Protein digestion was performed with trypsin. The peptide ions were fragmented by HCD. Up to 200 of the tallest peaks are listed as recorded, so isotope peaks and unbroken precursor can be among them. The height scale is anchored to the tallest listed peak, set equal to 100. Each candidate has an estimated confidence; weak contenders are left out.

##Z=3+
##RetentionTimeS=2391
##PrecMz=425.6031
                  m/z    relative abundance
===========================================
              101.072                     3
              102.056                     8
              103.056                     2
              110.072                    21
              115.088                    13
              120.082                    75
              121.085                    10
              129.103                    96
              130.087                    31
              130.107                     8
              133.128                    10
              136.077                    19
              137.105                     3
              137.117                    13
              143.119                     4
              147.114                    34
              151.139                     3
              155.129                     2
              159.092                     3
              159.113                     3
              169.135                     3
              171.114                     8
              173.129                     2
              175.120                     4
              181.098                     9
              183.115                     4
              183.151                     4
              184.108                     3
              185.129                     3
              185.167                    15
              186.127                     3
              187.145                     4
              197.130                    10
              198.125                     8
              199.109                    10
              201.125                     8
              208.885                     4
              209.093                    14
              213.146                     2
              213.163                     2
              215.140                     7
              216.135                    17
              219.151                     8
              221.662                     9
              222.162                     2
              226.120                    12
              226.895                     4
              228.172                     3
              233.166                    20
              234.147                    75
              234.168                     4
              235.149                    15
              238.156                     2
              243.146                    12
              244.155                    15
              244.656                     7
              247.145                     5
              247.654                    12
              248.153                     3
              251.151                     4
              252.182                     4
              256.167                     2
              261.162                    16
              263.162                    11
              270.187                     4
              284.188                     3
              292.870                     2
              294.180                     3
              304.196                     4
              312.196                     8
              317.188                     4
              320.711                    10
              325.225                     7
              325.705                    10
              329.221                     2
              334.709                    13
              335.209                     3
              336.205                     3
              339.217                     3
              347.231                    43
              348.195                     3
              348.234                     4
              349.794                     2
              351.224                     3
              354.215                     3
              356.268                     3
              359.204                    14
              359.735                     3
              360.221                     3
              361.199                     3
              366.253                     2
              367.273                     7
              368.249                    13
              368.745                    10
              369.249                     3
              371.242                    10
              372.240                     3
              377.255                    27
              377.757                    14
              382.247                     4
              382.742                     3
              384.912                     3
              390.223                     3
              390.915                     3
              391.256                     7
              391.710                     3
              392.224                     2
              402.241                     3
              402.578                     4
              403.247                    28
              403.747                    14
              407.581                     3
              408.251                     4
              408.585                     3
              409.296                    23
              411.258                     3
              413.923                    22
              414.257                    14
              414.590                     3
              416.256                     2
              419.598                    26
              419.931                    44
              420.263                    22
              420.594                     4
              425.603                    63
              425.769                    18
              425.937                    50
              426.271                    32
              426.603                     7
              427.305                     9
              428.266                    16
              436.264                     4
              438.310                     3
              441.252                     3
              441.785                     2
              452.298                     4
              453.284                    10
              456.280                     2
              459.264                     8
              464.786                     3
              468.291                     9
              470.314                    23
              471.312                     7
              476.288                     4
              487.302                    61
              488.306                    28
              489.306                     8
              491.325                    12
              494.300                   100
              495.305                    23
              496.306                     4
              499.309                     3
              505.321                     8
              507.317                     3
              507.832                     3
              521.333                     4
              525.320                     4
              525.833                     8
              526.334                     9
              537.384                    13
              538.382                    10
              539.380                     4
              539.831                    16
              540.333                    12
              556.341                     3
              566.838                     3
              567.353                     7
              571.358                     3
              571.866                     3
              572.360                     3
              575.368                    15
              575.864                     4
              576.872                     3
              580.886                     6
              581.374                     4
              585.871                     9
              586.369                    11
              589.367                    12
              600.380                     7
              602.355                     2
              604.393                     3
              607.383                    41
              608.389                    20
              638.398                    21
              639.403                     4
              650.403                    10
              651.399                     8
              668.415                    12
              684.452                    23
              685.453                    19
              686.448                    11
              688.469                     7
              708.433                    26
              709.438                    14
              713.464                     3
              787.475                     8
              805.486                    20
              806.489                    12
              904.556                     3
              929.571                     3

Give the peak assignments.
immonium F at 120.082 | immonium F isotope at 121.085 | y1-H2O at 129.103 | y1-NH3 at 130.087 | y1-H2O isotope at 130.107 | y1 at 147.114 | int. VP-CO at 169.135 | int. PT-CO at 171.114 | int. LS-CO at 173.129 | int. PT-H2O at 181.098 | int. LS-H2O at 183.115 | b3++ at 186.127 | int. TI-CO at 187.145 | int. VP at 197.130 | int. PT at 199.109 | int. LS at 201.125 | int. TI at 215.140 | y2-H2O at 216.135 | b2-NH3 at 226.120 | int. KV at 228.172 | int. IF-CO at 233.166 | y2 at 234.147 | int. IF-CO isotope at 234.168 | y2 isotope at 235.149 | b2 at 243.146 | y4++ at 247.654 | y4++ isotope at 248.153 | int. IF at 261.162 | b5++ at 284.188 | y5++ at 304.196 | int. PTI at 312.196 | int. KVP at 325.225 | b6-H2O++ at 325.705 | y3-H2O at 329.221 | b6++ at 334.709 | b6++ isotope at 335.209 | y3 at 347.231 | int. FLS at 348.195 | y3 isotope at 348.234 | b3-NH3 at 354.215 | int. KKV at 356.268 | b3 at 371.242 | b7-H2O++ at 382.247 | b7-NH3++ at 382.742 | b7++ at 391.256 | y7++ at 403.247 | y7++ isotope at 403.747 | precursor-H2O+++ at 419.598 | precursor-NH3+++ at 419.931 | precursor-NH3+++ isotope at 420.263 | precursor-NH3+++ 2nd isotope at 420.594 | precursor+++ at 425.603 | precursor+++ isotope at 425.937 | int. KVPT at 426.271 | b4-H2O at 452.298 | b4-NH3 at 453.284 | int. PTIF at 459.264 | b8++ at 464.786 | b4 at 470.314 | y4-H2O at 476.288 | y4 at 494.300 | y4 isotope at 495.305 | y4 2nd isotope at 496.306 | b9++ at 521.333 | y10-NH3++ at 572.360 | y5 at 607.383 | y5 isotope at 608.389 | b6-H2O at 650.403 | b6 at 668.415 | y6 at 708.433 | y6 isotope at 709.438 | y7-H2O at 787.475 | y7 at 805.486 | y7 isotope at 806.489 | y8 at 904.556

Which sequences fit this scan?
NKKVPTIFLSK
Conf.: very strong

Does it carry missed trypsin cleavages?
2, located after K2 and K3.